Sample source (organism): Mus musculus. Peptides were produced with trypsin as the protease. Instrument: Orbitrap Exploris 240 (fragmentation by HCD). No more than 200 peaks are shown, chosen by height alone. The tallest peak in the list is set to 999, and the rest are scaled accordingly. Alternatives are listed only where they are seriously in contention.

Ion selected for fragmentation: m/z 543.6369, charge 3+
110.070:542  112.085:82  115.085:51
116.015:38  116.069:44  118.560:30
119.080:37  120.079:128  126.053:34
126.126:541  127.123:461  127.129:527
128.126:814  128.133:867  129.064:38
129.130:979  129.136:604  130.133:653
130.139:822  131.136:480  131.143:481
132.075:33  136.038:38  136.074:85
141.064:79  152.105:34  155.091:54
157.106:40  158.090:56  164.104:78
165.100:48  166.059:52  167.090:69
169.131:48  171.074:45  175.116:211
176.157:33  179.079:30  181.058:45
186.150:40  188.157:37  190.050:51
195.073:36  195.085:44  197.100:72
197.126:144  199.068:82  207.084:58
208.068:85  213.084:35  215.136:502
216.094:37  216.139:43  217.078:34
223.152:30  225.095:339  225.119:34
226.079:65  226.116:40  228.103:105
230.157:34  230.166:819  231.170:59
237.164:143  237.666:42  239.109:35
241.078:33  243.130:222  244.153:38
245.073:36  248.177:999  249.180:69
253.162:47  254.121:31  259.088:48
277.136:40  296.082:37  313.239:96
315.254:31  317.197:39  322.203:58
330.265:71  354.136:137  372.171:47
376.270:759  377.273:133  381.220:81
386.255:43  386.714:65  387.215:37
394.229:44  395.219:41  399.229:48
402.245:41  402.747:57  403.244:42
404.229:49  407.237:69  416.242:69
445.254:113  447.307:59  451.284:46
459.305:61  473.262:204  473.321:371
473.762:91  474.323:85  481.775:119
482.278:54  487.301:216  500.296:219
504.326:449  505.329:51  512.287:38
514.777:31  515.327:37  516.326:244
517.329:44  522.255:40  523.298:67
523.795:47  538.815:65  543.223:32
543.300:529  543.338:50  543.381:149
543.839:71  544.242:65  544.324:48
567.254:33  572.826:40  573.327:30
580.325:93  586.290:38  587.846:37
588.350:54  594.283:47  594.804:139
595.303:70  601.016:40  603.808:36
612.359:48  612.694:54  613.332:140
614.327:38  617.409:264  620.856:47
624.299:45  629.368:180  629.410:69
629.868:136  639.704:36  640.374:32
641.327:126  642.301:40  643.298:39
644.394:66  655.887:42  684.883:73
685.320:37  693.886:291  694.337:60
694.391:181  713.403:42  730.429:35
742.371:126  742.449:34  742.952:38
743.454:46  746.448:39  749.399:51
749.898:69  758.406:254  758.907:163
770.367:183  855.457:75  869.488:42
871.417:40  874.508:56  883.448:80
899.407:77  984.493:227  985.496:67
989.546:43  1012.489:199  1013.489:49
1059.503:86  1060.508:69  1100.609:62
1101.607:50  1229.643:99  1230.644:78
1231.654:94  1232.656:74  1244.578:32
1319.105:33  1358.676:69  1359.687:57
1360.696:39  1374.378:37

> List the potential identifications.
LEELRNQELQK[TMT6plex] (confidence 99%)

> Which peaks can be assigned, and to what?
112.085 immonium R-NH3, 126.126 reporter ion, 127.123 reporter ion, 127.129 reporter ion, 128.126 reporter ion, 128.133 reporter ion, 129.130 reporter ion, 129.136 reporter ion, 130.133 reporter ion, 130.139 reporter ion, 131.136 reporter ion, 131.143 reporter ion, 215.136 a2, 216.139 a2 M+1, 225.119 b2-H2O, 230.166 intact tag, 231.170 intact tag M+1, 243.130 b2, 244.153 y2-NH3 2+, 372.171 b3, 376.270 y1, 377.273 y1 M+1, 381.220 internal ELR-H2O, 399.229 internal ELR, 487.301 y2-NH3, 504.326 y2, 505.329 y2 M+1, 512.287 internal LRNQ, 572.826 y7 2+, 573.327 y7 2+ M+1, 617.409 y3, 620.856 y8-NH3 2+, 629.368 y8 2+, 629.868 y8 2+ M+1, 684.883 y9-H2O 2+, 693.886 y9 2+, 694.391 y9 2+ M+1, 746.448 y4, 749.399 y10-H2O 2+, 749.898 y10-NH3 2+, 758.406 y10 2+, 758.907 y10 2+ M+1, 855.457 a7, 874.508 y5, 883.448 b7, 984.493 a8, 985.496 a8 M+1, 1012.489 b8, 1013.489 b8 M+1

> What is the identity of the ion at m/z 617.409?
What appears at m/z 617.409 is y3, namely the last 3 residues (LQK), charge 1+.

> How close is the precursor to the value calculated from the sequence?
Theory gives m/z 543.6438; the error is then -12.7 ppm.